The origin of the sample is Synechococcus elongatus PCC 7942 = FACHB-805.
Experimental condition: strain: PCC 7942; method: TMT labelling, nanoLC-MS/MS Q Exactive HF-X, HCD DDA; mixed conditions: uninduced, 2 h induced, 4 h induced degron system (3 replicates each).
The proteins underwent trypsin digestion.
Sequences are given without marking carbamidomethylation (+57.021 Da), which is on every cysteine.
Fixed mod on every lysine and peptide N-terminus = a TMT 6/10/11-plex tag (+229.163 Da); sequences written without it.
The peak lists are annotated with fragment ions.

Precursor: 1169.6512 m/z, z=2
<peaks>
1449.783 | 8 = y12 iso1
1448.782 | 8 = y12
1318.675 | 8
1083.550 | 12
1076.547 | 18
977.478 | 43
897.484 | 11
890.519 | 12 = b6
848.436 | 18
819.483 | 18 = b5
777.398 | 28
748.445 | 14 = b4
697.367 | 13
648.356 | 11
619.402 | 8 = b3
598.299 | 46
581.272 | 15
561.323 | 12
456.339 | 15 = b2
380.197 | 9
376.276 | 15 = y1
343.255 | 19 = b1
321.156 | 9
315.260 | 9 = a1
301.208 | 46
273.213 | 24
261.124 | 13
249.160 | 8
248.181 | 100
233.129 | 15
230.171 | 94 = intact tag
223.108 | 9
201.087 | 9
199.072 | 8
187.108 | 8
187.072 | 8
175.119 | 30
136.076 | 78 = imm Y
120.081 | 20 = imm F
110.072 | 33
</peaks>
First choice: LLYEAAPMAFLAEQAGGK
ID confidence: high, 90%
PTMs: only the fixed ones | Calculated monoisotopic mass: 2337.2808 Da | Precursor error: +3.0 ppm | Matched intensity: 36% | Measured neutral mass: 2337.288 Da